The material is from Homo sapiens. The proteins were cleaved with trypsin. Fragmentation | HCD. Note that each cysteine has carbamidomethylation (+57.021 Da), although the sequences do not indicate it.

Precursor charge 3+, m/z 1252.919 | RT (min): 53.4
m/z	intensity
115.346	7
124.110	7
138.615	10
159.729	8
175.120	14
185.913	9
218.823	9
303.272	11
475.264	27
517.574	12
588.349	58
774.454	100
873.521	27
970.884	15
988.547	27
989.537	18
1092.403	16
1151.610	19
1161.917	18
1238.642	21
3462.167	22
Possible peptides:
#1 SVPEIHEQLVTYDEEGGGEMDTTSYDVSVLNSVR selected as M+1 - 0.60
Neutral mass: 3755.735 Da (M+1 peak)
Peaks accounted for:
y1: 175.120
y4: 475.264
y5: 588.349
y7: 774.454
y8: 873.521
y9: 988.547
y10: 1151.610
y11: 1238.642